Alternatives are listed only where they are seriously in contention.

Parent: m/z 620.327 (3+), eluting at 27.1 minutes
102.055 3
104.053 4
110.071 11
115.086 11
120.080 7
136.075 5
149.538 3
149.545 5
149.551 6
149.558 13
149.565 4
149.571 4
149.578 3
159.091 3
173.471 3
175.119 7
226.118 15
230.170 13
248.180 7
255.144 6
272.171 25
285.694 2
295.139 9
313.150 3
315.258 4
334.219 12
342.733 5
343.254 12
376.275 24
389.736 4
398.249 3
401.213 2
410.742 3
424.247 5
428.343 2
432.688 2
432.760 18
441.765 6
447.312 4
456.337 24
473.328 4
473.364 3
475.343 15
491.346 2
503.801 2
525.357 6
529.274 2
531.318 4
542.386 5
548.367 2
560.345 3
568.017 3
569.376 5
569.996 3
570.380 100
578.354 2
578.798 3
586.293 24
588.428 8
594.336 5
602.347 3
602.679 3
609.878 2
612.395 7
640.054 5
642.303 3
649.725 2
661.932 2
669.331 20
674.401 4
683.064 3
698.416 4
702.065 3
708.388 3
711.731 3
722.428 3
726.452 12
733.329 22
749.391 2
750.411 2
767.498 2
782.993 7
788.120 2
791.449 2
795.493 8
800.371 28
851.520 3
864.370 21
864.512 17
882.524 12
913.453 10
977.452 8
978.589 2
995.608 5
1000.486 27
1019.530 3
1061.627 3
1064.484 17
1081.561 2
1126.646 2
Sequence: (+229.16)-LINPQSLMM(+15.99)GQEPR 0.99
Formula: C76[13C]4H136N21[15N]O24S2; Monoisotopic mass: 1857.9644 Da; Cleavages seen: 12 of 13; Measured neutral mass: 1857.959 Da
Peak annotations: immonium E (102.055), immonium M (104.053), y1+ (175.119), PQ internal (226.118), tag ion (230.170), y2-NH3+ (255.144), y2+ (272.171), PQS-H2O internal (295.139), PQS internal (313.150), a1+ (315.258), b1+ (343.254), y3+ (401.213), a2+ (428.343), y7++ (432.688), b2+ (456.337), y4+ (529.274), a3+ (542.386), b3+ (570.380), y5+ (586.293), y6-CH4SO+ (669.331), y6+ (733.329), a5+ (767.498), b5+ (795.493), y7-CH4SO+ (800.371), y7+ (864.370), b6-H2O+ (864.512), b6+ (882.524), y8-CH4SO+ (913.453), y8+ (977.452), b7-NH3+ (978.589), b7+ (995.608), y9-CH4SO+ (1000.486), y9+ (1064.484), b8+ (1126.646)

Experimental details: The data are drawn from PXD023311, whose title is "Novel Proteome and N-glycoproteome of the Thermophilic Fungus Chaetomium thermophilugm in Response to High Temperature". Source organism: Thermochaetoides thermophila. Mycelium ground in liquid nitrogen, phenol extraction, trypsin digestion, TMT-10plex labelling, high-pH reversed-phase fractionation; HILIC glycopeptide enrichment with PNGase F deglycosylation; nanoLC-MS/MS data-dependent acquisition on Orbitrap. The sample: strain: CGMCC 3.17990; material: mycelium; medium: CCM medium; time: 3 days growth; temperature: 30, 50 and 55 °C mixed in one TMT set; fraction: 2. The peptides come from proteins digested with trypsin. For these measurements the instrument was Q Exactive Plus and fragmentation was done by HCD.